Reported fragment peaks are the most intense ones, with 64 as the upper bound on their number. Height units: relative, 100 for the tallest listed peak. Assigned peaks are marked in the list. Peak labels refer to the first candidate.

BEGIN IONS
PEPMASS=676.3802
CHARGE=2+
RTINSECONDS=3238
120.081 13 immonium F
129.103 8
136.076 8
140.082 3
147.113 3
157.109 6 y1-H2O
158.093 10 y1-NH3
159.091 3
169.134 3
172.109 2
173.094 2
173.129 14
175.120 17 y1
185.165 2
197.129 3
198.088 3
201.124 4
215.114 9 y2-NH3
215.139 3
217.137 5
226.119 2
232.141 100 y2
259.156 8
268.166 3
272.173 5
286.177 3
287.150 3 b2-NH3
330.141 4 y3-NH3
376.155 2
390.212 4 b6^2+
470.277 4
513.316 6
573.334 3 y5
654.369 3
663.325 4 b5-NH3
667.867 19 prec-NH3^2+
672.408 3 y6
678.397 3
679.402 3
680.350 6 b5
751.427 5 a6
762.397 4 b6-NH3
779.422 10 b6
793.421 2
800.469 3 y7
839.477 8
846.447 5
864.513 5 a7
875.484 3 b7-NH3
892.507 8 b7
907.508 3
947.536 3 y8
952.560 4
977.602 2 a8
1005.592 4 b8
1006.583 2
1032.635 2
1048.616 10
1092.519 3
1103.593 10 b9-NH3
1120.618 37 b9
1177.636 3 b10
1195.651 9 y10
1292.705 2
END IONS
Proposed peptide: RFTFQVIIDGR
Probability: 99%
Modifications: none; Calculated monoisotopic mass: 1350.7408 Da; Error: +3.7 ppm; Matched intensity: 67%; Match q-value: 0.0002; Protein's organism: Homo sapiens; Measured neutral mass: 1350.746 Da; Order taken from the database: F2-T3

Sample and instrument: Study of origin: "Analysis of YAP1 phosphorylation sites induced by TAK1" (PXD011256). The sample was taken from Homo sapiens. Conditions of this sample: strain: HEK293T; material: cells; genotype: Flag-YAP with HA-TAK1 overexpression; extract: anti-Flag immunoprecipitate (YAP). Peptides were produced with trypsin as the protease. Tandem mass spectra were obtained on LTQ Orbitrap Elite by means of HCD fragmentation.